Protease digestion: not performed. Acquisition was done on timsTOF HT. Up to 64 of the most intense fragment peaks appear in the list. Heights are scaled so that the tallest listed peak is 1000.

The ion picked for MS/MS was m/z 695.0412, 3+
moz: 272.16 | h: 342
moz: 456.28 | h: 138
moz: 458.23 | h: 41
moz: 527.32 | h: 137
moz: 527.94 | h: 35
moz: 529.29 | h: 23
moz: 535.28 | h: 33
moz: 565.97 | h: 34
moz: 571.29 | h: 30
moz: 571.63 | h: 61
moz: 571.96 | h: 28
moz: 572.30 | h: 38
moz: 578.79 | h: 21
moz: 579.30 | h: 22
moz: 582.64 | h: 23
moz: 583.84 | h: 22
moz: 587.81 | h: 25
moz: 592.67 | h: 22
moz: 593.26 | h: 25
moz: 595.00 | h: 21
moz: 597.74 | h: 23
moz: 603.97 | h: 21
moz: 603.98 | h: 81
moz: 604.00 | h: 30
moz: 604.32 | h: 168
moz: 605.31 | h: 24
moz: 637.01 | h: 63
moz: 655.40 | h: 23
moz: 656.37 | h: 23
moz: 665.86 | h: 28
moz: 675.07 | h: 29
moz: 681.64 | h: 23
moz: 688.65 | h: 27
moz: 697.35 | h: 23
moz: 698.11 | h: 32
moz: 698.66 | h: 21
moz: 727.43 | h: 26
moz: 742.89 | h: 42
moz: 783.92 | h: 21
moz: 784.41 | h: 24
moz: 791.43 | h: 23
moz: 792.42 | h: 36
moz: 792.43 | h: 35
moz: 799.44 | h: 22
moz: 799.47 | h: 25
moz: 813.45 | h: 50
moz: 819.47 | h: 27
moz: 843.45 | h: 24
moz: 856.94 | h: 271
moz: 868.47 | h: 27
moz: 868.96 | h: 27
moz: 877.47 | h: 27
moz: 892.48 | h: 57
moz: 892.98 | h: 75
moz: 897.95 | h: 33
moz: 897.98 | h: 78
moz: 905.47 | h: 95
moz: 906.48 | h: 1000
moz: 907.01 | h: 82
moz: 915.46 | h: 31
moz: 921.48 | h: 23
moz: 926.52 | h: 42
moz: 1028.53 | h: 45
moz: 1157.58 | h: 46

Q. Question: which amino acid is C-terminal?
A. Glycine, i.e. G.

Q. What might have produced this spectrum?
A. SELQARETLEQAKVEVPVG
Estimated confidence: very strong, 99%
Also possible: none found

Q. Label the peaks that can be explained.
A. 272.16 [y3] | 456.28 [internal KVEV] | 458.23 [b8^2] | 579.30 [b10^2] | 727.43 [y7] | 742.89 [b13^2] | 783.92 [b14-17^2] | 784.41 [b14-17^2+i] | 792.43 [b14^2] | 813.45 [y15^2] | 856.94 [b15^2] | 868.47 [y16-18^2] | 868.96 [y16-17^2] | 877.47 [y16^2] | 897.98 [b16-17^2] | 906.48 [b16^2] | 915.46 [b8] | 926.52 [y9] | 1028.53 [b9] | 1157.58 [b10]

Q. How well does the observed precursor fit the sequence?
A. The calculated m/z comes out at 695.0392, for an error of +2.9 ppm.

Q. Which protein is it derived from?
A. Plectin (Plec, Q9QXS1), residues 3370 to 3388.